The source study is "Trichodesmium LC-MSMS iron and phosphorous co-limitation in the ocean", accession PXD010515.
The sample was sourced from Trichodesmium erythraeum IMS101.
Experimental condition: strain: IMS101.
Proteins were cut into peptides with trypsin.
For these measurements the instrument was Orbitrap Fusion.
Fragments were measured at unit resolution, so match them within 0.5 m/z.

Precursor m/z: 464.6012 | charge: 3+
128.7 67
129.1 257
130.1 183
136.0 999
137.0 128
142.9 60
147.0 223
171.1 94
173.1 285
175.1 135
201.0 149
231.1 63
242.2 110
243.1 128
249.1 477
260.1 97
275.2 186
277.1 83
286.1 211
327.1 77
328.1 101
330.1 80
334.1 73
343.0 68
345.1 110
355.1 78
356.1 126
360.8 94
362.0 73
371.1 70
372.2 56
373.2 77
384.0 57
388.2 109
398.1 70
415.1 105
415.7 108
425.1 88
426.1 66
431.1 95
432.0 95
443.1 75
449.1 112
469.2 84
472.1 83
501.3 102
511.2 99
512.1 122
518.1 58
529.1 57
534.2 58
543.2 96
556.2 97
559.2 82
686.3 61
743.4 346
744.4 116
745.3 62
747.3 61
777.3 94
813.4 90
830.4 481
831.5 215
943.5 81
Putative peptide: YLGDLSGGQILKK, probability 0.99
Modifications: none | Chemical formula: C63H106N16O19 | Theoretical neutral mass: 1390.7820 Da | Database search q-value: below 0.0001 | Protein: heme oxygenase (biliverdin-producing) (Tery_0335, Q119L5) | Organism: Trichodesmium erythraeum
Annotated peaks: 136.0 [Y immonium], 147.0 [y1], 249.1 [a2], 275.2 [y2], 277.1 [b2], 334.1 [b3], 388.2 [y3], 415.7 [y8^2+], 431.1 [b4-H2O], 449.1 [b4], 472.1 [y9^2+], 501.3 [y4], 534.2 [a5], 559.2 [b11^2+], 686.3 [y6], 743.4 [y7], 744.4 [y7 isotope], 813.4 [y8-NH3], 830.4 [y8], 831.5 [y8 isotope], 943.5 [y9]